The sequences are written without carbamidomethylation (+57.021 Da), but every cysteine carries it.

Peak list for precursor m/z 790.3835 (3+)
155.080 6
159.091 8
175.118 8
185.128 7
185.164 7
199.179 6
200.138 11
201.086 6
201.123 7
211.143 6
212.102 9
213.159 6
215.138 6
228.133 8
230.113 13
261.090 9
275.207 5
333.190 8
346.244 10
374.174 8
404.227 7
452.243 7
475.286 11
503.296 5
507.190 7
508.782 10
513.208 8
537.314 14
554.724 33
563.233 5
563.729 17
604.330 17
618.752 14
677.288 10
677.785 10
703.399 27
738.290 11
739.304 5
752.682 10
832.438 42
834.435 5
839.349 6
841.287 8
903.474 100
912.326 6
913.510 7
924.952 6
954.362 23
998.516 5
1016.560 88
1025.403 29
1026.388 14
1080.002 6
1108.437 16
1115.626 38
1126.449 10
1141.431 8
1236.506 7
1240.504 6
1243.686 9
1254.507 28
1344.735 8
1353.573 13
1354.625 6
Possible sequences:
1. LPM[Dioxidation]FGCTDATQVLAEVEEAKK, probability 85%
2. PLM[Dioxidation]FGCTDATQVLAEVEEAKK, probability 5%
Calculated mass: 2368.1290 Da; Explained intensity: 71%; Bonds covered: 18 of 20; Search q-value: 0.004; Neutral mass: 2368.129 Da; Residues the ladder does not order: G5-C6
Fragment matches, taking the likeliest candidate: 275.207 y2 | 346.244 y3 | 475.286 y4 | 604.330 y5 | 703.399 y6 | 832.438 y7 | 903.474 y8 | 452.243 y8++ | 1016.560 y9 | 508.782 y9++ | 1115.626 y10 | 1243.686 y11 | 1344.735 y12 | 924.952 y17++ | 1080.002 y19++ | 752.682 y20+++ | 211.143 b2 | 374.174 b3 | 738.290 b6 | 839.349 b7 | 954.362 b8 | 1025.403 b9 | 1126.449 b10 | 1254.507 b11 | 1353.573 b12 | 1108.437 b10-H2O | 1236.506 b11-H2O | 185.128 internal-LA | 185.164 internal-VL-CO | 200.138 internal-AK | 201.086 internal-AE | 212.102 internal-TQ-H2O | 213.159 internal-VL | 228.133 internal-QV | 230.113 internal-TQ | 261.090 internal-PM[Dioxidation]

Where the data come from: The sample was taken from Nicotiana benthamiana. Conditions of this sample: material: leaf; treatment: biotin labelling; time: 2 h; extract: streptavidin enrichment of biotinylated proteins. The digestion used trypsin. MS instrument: Q Exactive | fragmentation: HCD.